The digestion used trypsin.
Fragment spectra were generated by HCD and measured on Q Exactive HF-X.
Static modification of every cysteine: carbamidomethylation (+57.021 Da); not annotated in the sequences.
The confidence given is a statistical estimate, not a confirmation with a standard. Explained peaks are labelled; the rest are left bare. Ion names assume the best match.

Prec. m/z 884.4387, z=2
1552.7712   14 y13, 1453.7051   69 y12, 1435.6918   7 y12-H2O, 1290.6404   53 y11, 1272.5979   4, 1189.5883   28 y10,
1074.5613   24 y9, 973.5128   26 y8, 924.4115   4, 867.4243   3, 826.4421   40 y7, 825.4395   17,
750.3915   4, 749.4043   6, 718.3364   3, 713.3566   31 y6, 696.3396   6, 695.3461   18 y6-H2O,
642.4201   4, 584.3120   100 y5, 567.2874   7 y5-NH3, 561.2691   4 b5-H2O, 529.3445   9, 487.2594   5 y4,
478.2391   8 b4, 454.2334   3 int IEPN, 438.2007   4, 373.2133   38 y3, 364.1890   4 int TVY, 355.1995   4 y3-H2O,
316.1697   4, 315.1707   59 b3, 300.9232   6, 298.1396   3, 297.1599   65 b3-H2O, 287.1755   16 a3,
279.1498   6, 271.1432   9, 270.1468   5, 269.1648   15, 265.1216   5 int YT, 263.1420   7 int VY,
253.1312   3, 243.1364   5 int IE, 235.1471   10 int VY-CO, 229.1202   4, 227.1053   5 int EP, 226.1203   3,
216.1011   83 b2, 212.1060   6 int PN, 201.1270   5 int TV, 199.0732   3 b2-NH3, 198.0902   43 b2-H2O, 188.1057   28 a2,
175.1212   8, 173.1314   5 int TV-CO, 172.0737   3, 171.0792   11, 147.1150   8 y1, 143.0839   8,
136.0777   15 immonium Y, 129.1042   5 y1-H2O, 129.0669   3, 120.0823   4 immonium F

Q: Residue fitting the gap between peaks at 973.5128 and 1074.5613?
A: The peaks are 101.0485 apart, matching threonine (T) with residue mass 101.0477.

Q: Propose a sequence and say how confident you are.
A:
#1 NTVYTDTFIEPNPEK, probability 0.99

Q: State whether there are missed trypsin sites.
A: There are none.

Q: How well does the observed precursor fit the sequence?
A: theoretical_mz=884.4254; error=+15.0 ppm.

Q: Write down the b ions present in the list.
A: b2, b3 and b4.

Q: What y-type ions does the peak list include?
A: y1, y3, y4, y5, y6, y7, y8, y9, y10, y11, y12 and y13.